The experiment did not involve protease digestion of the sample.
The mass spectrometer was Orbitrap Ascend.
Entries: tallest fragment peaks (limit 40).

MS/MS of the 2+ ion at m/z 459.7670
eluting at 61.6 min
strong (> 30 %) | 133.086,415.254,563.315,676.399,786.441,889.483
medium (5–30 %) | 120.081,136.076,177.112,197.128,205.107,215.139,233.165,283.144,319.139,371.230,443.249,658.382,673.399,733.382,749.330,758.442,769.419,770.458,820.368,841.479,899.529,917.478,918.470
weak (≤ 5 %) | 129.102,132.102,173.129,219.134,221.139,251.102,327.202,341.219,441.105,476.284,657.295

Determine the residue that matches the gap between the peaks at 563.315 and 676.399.
The two peaks differ by 113.084; this matches leucine or isoleucine (L/I), residue mass 113.084.

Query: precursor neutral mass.
M = (m/z − 1.00728) × 2 = 917.519 Da.

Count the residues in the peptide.
It has 8 residues.

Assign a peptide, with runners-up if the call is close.
  ELLSRTSL (very strong, 99%)

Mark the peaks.
- 132.102: y1
- 215.139: a2
- 219.134: y2
- 415.254: a4
- 443.249: b4
- 476.284: y4
- 563.315: y5
- 658.382: y6-H2O
- 676.399: y6
- 769.419: b7-H2O

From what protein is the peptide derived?
Liprin-beta-1 (PPFIBP1, Q86W92), residues 158 to 165; it is shared, with other genes numbering 1.

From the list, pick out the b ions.
b4.

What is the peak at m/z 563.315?
m/z 563.315 is identified as y5, representing the last 5 residues (SRTSL), charge 1+.

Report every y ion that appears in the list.
y1, y2, y4, y5 and y6.